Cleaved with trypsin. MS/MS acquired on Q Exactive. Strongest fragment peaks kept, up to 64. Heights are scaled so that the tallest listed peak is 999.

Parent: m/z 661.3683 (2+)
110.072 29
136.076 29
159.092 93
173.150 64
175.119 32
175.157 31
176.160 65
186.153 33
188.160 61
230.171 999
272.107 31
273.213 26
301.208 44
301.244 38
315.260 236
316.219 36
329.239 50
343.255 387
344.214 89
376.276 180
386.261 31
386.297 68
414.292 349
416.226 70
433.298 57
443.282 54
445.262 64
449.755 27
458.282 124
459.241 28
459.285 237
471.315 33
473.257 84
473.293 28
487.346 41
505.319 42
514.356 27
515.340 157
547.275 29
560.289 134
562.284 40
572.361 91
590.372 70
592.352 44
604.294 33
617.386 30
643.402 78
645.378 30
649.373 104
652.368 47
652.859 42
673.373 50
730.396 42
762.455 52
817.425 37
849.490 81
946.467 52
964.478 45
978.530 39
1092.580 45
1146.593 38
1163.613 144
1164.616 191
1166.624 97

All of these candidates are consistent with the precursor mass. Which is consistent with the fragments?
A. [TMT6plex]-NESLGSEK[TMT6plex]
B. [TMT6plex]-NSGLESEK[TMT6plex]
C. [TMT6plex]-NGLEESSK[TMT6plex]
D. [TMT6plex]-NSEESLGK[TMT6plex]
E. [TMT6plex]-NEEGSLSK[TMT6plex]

The peptide is [TMT6plex]-NESLGSEK[TMT6plex] (A). The b and y ions that match come to 14 for A, 8 for B, 4 for C, 7 for D and 6 for E.

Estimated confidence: very strong, 99%
Annotated peaks:
230.171  whole tag
316.219  a1
344.214  b1
376.276  y1
445.262  a2
473.257  b2
505.319  y2
560.289  b3
592.352  y3
645.378  a4
649.373  y4
652.368  precursor-H2O^2
652.859  precursor-NH3^2
673.373  b4
730.396  b5
762.455  y5
817.425  b6
849.490  y6
946.467  b7
978.530  y7